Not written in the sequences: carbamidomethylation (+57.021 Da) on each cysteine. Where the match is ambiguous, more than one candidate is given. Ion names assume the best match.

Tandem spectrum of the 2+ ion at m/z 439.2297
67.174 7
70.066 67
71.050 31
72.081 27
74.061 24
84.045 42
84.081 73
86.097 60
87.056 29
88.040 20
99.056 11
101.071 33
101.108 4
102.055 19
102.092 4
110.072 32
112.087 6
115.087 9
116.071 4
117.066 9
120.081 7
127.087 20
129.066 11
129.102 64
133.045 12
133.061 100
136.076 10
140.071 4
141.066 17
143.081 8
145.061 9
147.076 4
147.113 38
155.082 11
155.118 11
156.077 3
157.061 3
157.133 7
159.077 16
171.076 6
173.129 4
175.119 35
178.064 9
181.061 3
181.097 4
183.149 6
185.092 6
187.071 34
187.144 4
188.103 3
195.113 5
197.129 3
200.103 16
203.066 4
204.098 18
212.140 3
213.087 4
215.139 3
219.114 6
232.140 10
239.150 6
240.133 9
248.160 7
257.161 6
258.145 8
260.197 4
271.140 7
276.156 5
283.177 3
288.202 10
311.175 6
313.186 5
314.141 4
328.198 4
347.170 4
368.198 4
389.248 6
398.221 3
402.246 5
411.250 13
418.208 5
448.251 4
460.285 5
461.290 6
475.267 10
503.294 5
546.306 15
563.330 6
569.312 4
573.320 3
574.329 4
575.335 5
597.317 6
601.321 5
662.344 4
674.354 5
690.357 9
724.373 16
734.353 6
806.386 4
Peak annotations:
immonium Q-NH3 84.045
immonium K-NH3 84.081
immonium N 87.056
immonium Q 101.071
a1+ 101.108
immonium F 120.081
y1+ 133.061
y2-NH3+ 187.071
y2+ 204.098
b2-H2O+ 239.150
b2-NH3+ 240.133
b2+ 257.161
b4+ 475.267
b5+ 546.306
Candidates, best first:
#1 KQFAAQAN 98%
PTMs: none | Monoisotopic mass: 876.4454 Da | Error: -0.6 ppm | Intensity explained: 30% | Bonds covered: 5 of 7 | Protein: F-actin cross-linking protein (ACTN1, A0A8I3RT50) | Residues: 675-682 | Taxon: Canis lupus | Measured neutral mass: 876.445 Da | Specificity: one end was not made by the enzyme | Order not shown by the fragments: K1-Q2, F3-A4

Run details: The material is from Canis lupus familiaris. Experimental condition: material: secretome (conditioned medium) of adipose-derived mesenchymal stem cells; medium: DMEM low glucose. Cleavage enzyme: trypsin. MS used: Q Exactive Plus.